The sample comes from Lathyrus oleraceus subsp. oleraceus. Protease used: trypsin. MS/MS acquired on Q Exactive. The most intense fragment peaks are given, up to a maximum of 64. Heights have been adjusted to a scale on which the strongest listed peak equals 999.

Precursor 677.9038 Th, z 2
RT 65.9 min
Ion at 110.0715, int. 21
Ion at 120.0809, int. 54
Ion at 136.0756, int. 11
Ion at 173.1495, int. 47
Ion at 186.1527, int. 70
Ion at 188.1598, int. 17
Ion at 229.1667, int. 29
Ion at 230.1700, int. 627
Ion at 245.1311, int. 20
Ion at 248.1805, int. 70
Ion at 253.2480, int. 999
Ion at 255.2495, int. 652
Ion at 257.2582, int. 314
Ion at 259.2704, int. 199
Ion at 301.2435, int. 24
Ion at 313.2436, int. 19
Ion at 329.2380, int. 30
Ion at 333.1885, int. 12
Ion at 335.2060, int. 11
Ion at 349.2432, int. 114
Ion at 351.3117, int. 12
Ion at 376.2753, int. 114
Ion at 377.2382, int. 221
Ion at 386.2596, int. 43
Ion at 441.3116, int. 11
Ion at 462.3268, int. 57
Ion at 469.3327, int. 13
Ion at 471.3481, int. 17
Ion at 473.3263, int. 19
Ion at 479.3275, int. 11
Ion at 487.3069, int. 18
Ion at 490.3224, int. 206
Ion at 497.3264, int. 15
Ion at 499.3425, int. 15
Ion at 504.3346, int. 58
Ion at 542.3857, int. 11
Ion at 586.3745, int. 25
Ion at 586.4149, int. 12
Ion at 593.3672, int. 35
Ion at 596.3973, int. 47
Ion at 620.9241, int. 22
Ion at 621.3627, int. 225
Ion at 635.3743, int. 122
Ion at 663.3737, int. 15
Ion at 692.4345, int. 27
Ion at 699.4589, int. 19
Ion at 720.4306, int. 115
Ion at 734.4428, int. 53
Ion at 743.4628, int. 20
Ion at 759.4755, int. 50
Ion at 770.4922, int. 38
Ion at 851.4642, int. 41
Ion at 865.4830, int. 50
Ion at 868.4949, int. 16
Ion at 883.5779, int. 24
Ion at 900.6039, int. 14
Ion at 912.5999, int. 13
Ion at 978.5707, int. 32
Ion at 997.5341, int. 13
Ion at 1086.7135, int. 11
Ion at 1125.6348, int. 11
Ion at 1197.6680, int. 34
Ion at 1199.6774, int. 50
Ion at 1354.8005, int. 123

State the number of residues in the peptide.
7 residues in total.

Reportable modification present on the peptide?
Yes, this peptide carries a TMT 6/10/11-plex tag on the N-terminus and a TMT 6/10/11-plex tag on K7.

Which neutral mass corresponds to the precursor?
Taking the proton mass 1.00728 off the m/z and then multiplying by 2 gives 1353.793 Da.

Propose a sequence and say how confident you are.
[+229.1629]-FLMVMQK[+229.1629], probability 99%

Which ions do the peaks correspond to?
y1+ (376.28), y2+ (504.33), y3+ (635.37), y4+ (734.44), y5+ (865.48), y6+ (978.57), b1+ (377.24), b2+ (490.32), b3+ (621.36), b4+ (720.43), b5+ (851.46), y2-NH3+ (487.31), a1+ (349.24), a2+ (462.33), a3+ (593.37), a4+ (692.43), p+ (1354.80), F immonium (120.08), tag ion (230.17)
Probable co-eluting peptide: [+229.1629]-VGLSLALK[+229.1629]P/2 at m/z 678.45, with b2+ (386.26), y2+ (473.33), b3+ (499.34), b4+ (586.37), y3+ (586.41), b5+ (699.46), b6+ (770.49), b7+ (883.58)